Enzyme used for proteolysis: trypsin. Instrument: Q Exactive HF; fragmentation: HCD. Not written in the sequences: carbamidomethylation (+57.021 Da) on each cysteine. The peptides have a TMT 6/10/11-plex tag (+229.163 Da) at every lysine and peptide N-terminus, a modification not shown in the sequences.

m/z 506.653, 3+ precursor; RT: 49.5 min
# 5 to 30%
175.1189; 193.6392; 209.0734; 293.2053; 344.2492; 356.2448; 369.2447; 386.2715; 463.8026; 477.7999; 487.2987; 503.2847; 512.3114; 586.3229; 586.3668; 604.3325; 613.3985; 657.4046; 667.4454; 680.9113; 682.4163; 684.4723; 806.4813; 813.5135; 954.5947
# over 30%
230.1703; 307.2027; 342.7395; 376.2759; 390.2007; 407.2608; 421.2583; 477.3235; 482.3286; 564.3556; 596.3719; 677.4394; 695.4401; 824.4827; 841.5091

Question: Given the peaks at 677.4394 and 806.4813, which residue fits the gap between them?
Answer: A gap of 129.0419 fits glutamate (E), residue mass 129.0426.

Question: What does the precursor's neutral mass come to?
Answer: The neutral mass is 1516.937 Da, from (m/z − 1.00728) × 3.

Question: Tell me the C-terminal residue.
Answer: Lysine, K.

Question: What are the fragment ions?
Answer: 376.2759 = y1 +K, 477.3235 = y2 +T, 564.3556 = y3 +S, 677.4394 = y4 +L, 806.4813 = y5 +E, 386.2715 = b1 +R, 193.6392 = b1(2+), 613.3985 = b3 +IN, 307.2027 = b3(2+), 841.5091 = b5 +VE, 421.2583 = b5(2+), 954.5947 = b6 +L, 477.7999 = b6(2+), 482.3286 = b2-NH3, 596.3719 = b3-NH3, 695.4401 = b4-NH3, 824.4827 = b5-NH3, 512.3114 = b7-H2O(2+), 813.5135 = a5, 230.1703 = cleaved tag

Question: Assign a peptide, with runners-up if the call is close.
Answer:
* RINVELSTK [0.99]

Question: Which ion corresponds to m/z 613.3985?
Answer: m/z 613.3985 is identified as b3, representing the first 3 residues (RIN), charge 1+.

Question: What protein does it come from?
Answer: RNA-binding protein 14 (RBM14, Q96PK6), residues 141 to 149.

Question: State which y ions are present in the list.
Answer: y1, y2, y3, y4 and y5.

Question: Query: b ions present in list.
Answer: b1, b3, b5 and b6.